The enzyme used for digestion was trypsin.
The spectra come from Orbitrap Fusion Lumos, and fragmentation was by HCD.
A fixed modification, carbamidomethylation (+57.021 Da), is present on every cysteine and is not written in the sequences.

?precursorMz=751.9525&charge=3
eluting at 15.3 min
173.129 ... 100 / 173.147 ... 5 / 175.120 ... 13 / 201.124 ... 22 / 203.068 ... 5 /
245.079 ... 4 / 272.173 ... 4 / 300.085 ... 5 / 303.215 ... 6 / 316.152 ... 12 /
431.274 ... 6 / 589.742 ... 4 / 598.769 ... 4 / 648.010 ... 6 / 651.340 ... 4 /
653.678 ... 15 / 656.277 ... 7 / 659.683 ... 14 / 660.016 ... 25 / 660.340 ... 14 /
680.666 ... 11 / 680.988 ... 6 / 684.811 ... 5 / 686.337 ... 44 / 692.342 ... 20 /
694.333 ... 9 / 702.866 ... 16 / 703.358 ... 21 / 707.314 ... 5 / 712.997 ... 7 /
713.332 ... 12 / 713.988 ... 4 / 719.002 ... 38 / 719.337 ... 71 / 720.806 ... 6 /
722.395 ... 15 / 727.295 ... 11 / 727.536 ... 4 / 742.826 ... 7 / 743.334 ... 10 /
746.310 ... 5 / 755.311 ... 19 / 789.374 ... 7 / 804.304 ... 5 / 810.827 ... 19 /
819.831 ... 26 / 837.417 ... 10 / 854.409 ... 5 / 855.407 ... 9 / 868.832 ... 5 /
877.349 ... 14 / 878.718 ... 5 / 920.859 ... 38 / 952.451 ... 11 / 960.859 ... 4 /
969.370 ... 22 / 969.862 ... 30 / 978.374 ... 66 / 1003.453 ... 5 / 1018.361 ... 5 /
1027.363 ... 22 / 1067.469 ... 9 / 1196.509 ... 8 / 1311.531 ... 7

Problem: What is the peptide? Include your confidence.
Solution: SLDSDES[Phospho]EDEDDDYQQKR
Probability correct: 99%

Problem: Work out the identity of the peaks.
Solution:
  173.129 a2
  175.120 y1
  201.124 b2
  203.068 int(DS)
  245.079 int(DE)
  303.215 y2
  316.152 b3
  431.274 y3
  598.769 y9^2+
  656.277 y10^2+
  720.806 y11^2+
  722.395 y5
  755.311 y12-H3PO4^2+
  804.304 y12^2+
  819.831 y13-H3PO4^2+
  837.417 y6
  868.832 y13^2+
  877.349 y14-H3PO4^2+
  920.859 y15-H3PO4^2+
  952.451 y7
  960.859 y15-H2O^2+
  969.862 y15^2+
  978.374 y16-H3PO4^2+
  1018.361 y16-H2O^2+
  1027.363 y16^2+
  1067.469 y8
  1196.509 y9
  1311.531 y10

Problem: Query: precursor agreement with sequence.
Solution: By calculation the m/z is 751.9483, which means an error of +5.6 ppm.

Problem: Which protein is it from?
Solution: 28 kDa heat- and acid-stable phosphoprotein (Pdap1, Q3UHX2), residues 57 to 74.

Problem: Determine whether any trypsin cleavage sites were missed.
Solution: 1, namely after K17.